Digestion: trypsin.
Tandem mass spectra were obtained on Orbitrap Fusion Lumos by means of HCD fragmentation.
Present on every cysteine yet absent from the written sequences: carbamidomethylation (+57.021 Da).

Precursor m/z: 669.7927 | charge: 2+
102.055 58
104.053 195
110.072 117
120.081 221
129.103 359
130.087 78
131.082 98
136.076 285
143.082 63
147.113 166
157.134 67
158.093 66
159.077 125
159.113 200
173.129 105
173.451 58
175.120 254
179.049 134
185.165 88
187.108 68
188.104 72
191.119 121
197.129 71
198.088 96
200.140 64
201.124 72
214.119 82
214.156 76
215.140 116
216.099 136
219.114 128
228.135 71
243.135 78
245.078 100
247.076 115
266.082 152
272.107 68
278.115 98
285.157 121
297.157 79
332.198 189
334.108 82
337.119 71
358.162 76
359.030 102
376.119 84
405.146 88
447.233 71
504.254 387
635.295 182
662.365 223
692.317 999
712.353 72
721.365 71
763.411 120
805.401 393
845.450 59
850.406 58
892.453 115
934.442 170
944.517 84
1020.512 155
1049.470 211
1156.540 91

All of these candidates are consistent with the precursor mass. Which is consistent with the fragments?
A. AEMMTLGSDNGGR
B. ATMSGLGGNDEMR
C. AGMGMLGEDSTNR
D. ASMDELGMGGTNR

ASMDELGMGGTNR, listed as D.

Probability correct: 99%
Marked peaks: y1 (175.12) | y4 (447.23) | y5 (504.25) | y6 (635.30) | y7 (692.32) | y8 (805.40) | y9 (934.44) | y10 (1049.47) | b2 (159.08) | b4 (405.15) | y1-NH3 (158.09) | b3-H2O (272.11) | a2 (131.08) | int GGT-H2O (198.09) | int GGT (216.10) | int SMD (334.11) | int DEL (358.16) | int MDE (376.12) | immonium E (102.06) | immonium M (104.05)